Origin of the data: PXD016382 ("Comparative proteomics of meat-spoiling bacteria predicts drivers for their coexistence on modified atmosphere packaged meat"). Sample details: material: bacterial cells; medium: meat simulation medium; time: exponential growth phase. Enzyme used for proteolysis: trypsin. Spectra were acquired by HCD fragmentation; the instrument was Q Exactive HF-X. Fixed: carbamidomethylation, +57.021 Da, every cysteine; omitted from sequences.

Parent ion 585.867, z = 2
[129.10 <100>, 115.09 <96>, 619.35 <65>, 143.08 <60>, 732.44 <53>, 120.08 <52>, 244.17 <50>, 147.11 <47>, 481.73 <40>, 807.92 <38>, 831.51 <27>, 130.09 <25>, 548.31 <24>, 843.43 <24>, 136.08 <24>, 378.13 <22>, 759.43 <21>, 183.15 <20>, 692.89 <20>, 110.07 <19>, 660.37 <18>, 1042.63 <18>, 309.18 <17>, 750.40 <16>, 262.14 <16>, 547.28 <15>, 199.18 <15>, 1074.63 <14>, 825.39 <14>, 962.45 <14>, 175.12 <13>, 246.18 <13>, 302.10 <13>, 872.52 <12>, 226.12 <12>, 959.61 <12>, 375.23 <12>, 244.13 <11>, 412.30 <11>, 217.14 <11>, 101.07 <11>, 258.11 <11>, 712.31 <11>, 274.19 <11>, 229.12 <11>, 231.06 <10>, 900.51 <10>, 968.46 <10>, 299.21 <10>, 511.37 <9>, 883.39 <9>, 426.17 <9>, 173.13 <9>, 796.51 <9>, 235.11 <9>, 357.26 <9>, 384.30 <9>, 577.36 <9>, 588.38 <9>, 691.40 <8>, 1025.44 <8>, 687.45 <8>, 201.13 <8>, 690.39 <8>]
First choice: KGLIVIGDLDK
Reliability: 99%
Mods: none | Formula: C53H95N13O16 | Monoisotopic mass: 1169.7020 Da | Intensity explained: 27% | Bonds covered: 8 of 10 | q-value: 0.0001 | From protein: 2-succinyl-5-enolpyruvyl-6-hydroxy-3-cyclohexene-1-carboxylate synthase (menD, A0A1D2LSD9) | Position in protein: 222-232 | Species: Brochothrix thermosphacta | Precursor neutral mass: 1169.719 Da | Order not shown by the fragments: G2-L3, G7-D8
Fragment annotation: 147.11 (y1), 262.14 (y2), 375.23 (y3), 547.28 (y5), 660.37 (y6), 759.43 (y7), 872.52 (y8), 1042.63 (y10), 299.21 (b3), 412.30 (b4), 511.37 (b5), 796.51 (b8), 129.10 (y1-H2O), 130.09 (y1-NH3), 244.13 (y2-H2O), 384.30 (a4), 577.36 (p-NH3^2)
Likely co-fragmented peptide: AADDFYDKVLASNTVK [z=3] - 143.08 (b2), 246.18 (y2), 258.11 (b3), 548.31 (y5), 619.35 (y6), 732.44 (y7), 831.51 (y8), 959.61 (y9), 1074.63 (y10)